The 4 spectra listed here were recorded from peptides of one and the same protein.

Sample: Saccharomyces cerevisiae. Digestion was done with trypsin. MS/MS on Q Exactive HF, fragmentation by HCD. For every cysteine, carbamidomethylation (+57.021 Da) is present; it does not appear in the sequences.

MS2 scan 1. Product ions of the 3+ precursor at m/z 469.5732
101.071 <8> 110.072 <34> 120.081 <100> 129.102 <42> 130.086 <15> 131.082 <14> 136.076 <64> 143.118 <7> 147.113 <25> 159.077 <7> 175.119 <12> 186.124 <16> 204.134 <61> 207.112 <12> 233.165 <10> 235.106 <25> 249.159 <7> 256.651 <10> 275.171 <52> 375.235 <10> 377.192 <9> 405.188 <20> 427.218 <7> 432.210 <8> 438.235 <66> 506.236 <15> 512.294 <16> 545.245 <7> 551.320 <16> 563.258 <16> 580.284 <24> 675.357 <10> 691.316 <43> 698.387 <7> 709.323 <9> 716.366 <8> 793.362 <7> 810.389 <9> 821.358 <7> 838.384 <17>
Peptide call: EGVHTGQFIYAGK
Match confidence: 0.99
Could also be: -
Labelled peaks: 101.071 -> imm. Q; 110.072 -> imm. H; 120.081 -> imm. F; 129.102 -> y(1)-18; 130.086 -> y(1)-17; 136.076 -> imm. Y; 147.113 -> y(1); 159.077 -> a(2); 186.124 -> y(2)-18; 204.134 -> y(2); 207.112 -> YA-28 internal; 235.106 -> YA internal; 275.171 -> y(3); 405.188 -> b(4)-18; 438.235 -> y(4); 506.236 -> b(5)-18; 551.320 -> y(5); 563.258 -> b(6)-18; 691.316 -> b(7)-18; 698.387 -> y(6); 709.323 -> b(7); 838.384 -> b(8)-18

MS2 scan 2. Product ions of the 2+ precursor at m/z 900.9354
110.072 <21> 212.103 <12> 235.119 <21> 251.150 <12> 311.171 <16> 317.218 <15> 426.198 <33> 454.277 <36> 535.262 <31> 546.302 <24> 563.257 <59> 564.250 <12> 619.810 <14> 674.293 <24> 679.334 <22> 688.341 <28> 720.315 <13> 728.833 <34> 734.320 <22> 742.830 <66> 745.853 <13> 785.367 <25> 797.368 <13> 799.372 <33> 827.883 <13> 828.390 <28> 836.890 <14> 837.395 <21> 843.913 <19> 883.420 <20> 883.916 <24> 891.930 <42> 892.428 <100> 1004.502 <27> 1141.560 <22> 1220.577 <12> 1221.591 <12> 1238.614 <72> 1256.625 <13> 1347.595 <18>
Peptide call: NPVDHPHGGGNHQHIGK
Match confidence: 0.99
Could also be: -
Labelled peaks: 110.072 -> imm. H; 212.103 -> b(2); 235.119 -> HP internal; 251.150 -> HI internal; 311.171 -> b(3); 317.218 -> y(3); 426.198 -> b(4); 454.277 -> y(4); 535.262 -> a(5); 563.257 -> b(5); 619.810 -> y(12)^2+; 688.341 -> y(13)^2+; 734.320 -> b(14)-17^2+; 742.830 -> b(14)^2+; 745.853 -> y(14)^2+; 797.368 -> b(7); 799.372 -> b(15)^2+; 827.883 -> b(16)^2+; 843.913 -> y(16)^2+; 891.930 -> precursor-18^2+; 892.428 -> precursor-17^2+; 1004.502 -> y(10); 1141.560 -> y(11); 1221.591 -> y(12)-17; 1238.614 -> y(12); 1347.595 -> b(13)

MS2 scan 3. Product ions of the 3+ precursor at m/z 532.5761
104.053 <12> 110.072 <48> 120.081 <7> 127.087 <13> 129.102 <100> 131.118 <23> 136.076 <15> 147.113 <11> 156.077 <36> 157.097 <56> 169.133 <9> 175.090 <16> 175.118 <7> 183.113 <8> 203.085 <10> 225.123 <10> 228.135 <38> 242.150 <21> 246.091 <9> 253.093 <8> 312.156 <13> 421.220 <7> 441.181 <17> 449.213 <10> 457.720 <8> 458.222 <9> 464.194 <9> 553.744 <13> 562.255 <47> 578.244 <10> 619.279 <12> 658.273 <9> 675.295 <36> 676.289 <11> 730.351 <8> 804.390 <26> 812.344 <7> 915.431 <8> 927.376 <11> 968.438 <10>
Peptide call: GVAMNPVDHPHGGGNH
Match confidence: 0.99
Could also be: -
Labelled peaks: 104.053 -> imm. M; 110.072 -> imm. H; 129.102 -> a(2); 156.077 -> y(1); 157.097 -> b(2); 175.090 -> AM-28 internal; 203.085 -> AM internal; 228.135 -> b(3); 246.091 -> MN internal; 253.093 -> y(2)-17; 312.156 -> PVD internal; 441.181 -> y(5); 449.213 -> PVDH internal; 464.194 -> y(9)^2+; 553.744 -> y(11)-17^2+; 562.255 -> y(11)^2+; 578.244 -> y(6); 619.279 -> y(12)^2+; 658.273 -> y(7)-17; 675.295 -> y(7); 676.289 -> y(13)-17^2+; 927.376 -> y(9)

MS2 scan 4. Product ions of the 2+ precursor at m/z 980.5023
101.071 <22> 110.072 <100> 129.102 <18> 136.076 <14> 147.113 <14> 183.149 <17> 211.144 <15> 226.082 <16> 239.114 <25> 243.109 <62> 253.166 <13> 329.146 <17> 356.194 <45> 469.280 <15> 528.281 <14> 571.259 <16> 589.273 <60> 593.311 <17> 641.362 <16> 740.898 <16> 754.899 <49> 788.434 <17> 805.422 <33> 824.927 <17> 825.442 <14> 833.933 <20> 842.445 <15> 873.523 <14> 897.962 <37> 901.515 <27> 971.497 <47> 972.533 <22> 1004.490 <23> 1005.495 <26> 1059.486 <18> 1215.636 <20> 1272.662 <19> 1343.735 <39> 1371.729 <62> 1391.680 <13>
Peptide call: LREEIFIANEGVHTGQF
Match confidence: 0.99
Could also be: -
Labelled peaks: 101.071 -> imm. Q; 110.072 -> imm. H; 239.114 -> HT internal; 253.166 -> b(2)-17; 528.281 -> b(4); 571.259 -> y(5)-18; 589.273 -> y(5); 641.362 -> b(5); 754.899 -> b(13)^2+; 788.434 -> b(6); 805.422 -> b(14)^2+; 824.927 -> b(15)-18^2+; 833.933 -> b(15)^2+; 873.523 -> a(7); 897.962 -> b(16)^2+; 901.515 -> b(7); 971.497 -> precursor-18^2+; 1059.486 -> y(10); 1215.636 -> b(10); 1272.662 -> b(11); 1343.735 -> a(12); 1371.729 -> b(12)

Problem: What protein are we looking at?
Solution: Large ribosomal subunit protein uL2B (RPL2B, P0CX46).

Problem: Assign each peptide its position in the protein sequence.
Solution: LREEIFIANEGVHTGQF (71-87), EGVHTGQFIYAGK (80-92), GVAMNPVDHPHGGGNH (201-216), NPVDHPHGGGNHQHIGK (205-221).

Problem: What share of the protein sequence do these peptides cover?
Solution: A total of 43 of 254 residues (17%).